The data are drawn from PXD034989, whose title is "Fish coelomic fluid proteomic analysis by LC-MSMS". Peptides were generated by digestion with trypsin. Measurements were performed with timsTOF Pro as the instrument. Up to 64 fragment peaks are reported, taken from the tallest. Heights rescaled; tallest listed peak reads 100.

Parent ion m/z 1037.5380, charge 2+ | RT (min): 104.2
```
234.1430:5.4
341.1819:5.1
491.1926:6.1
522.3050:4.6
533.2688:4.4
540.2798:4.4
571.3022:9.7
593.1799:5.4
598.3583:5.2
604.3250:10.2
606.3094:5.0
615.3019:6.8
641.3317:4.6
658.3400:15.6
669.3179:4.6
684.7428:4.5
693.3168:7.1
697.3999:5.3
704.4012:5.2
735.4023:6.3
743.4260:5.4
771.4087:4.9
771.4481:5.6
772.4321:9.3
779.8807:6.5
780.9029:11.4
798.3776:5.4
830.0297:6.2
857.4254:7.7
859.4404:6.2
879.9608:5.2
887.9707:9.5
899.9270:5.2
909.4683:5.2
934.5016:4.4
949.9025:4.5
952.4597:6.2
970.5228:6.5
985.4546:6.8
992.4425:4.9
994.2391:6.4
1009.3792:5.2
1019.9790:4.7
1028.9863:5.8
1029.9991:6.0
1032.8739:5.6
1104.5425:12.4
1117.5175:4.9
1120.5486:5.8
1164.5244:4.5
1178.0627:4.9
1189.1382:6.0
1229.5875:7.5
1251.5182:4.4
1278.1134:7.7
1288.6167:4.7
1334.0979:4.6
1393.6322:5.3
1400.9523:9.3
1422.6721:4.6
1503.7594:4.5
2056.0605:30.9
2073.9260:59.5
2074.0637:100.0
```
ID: GLELTGSIQAGEGSAVLQESK (90%)
Modified residues: none
Formula: C87H148N24O34
Calculated monoisotopic mass: 2073.0590 Da
Share of listed intensity explained: 33%
Bond coverage: 7 of 20
Order not fixed by the main ion series: G1-E3, L4-T5, I8-A10, G11-V16, L17-E19, S20-K21
Assigned peaks: 234.1430: y2, 571.3022: b6, 604.3250: y5, 658.3400: b7, 780.9029: y16(2+), 887.9707: y18(2+), 970.5228: b10, 1104.5425: y11, 1503.7594: y15, 2074.0637: p